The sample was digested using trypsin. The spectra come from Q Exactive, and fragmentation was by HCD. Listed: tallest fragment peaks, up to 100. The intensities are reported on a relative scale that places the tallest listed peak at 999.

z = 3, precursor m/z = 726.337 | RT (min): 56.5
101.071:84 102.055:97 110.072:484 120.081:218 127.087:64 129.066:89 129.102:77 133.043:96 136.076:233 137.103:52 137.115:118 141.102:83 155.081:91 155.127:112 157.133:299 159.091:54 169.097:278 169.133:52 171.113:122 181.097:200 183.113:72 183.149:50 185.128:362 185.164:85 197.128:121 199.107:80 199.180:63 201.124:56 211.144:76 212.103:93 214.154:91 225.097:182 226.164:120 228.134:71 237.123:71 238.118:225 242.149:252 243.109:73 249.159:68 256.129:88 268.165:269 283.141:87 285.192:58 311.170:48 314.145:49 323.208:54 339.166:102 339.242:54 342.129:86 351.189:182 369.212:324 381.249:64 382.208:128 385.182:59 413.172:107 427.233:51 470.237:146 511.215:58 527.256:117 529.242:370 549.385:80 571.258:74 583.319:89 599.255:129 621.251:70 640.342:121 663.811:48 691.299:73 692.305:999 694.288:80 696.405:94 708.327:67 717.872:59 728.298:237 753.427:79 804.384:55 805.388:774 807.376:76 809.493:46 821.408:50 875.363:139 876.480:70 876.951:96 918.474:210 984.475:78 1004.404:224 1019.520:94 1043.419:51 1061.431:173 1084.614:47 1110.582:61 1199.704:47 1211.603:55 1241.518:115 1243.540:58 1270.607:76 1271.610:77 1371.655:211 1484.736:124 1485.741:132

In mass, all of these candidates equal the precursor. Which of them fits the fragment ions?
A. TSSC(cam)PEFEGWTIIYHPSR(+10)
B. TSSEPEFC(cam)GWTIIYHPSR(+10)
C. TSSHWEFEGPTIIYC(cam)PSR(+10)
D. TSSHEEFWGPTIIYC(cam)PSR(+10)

TSSHWEFEGPTIIYC(cam)PSR(+10), listed as C.

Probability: 0.99
Marked peaks: immonium E (102.06); immonium H (110.07); immonium F (120.08); GP-CO internal (127.09); immonium C(cam) (133.04); immonium Y (136.08); GP internal (155.08); immonium W (159.09); PT-CO internal (171.11); PT-H2O internal (181.10); y1 (185.13); PT internal (199.11); SH internal (225.10); GPT-H2O internal (238.12); GPT internal (256.13); y3 (369.21); a4 (385.18); b4 (413.17); y4 (529.24); a5 (571.26); b5 (599.26); y5 (692.31); b6 (728.30); y6 (805.39); b7 (875.36); y7 (918.47); b8 (1004.40); y8 (1019.52); b9-H2O (1043.42); b9 (1061.43); b11-H2O (1241.52)